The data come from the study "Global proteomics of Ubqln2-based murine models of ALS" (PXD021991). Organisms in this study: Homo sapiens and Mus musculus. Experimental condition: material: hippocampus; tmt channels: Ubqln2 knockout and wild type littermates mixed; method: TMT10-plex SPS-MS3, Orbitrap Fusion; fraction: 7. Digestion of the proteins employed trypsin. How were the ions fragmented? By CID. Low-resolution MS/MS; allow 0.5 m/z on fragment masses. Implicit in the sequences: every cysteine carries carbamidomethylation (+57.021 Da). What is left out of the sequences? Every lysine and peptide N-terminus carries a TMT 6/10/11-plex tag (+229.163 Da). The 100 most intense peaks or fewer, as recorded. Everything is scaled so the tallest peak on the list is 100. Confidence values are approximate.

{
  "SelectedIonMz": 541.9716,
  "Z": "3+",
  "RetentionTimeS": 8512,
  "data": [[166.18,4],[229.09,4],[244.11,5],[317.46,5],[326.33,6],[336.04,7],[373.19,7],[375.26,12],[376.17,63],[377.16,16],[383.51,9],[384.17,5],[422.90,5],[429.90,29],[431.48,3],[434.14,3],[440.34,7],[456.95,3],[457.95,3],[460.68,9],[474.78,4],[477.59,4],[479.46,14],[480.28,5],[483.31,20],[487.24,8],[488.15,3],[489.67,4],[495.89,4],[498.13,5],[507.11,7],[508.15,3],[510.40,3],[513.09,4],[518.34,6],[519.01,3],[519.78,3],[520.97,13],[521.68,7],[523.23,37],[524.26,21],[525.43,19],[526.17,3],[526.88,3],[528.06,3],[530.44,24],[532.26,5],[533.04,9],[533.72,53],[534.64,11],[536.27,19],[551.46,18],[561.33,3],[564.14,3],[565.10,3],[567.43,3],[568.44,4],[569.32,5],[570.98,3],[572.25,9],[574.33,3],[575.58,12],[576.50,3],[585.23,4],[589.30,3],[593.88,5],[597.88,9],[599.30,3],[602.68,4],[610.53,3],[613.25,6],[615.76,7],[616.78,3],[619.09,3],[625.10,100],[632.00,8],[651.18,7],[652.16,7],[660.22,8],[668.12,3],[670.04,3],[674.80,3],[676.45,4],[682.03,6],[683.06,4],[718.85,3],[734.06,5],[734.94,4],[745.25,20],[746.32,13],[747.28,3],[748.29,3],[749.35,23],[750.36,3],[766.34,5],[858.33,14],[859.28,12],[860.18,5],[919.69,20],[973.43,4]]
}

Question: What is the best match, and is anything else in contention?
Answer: {"SAEDLLDQFK": "99%"}

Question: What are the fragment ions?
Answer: y1 at 376.17 | y2 at 523.23 | y4 at 766.34 | b5 at 745.25 | b6 at 858.33 | b6 2+ at 429.90 | b7 at 973.43 | b7 2+ at 487.24 | b8 2+ at 551.46 | b9 2+ at 625.10 | y4-NH3 at 749.35 | y1 isotope at 377.16 | y4-NH3 isotope at 750.36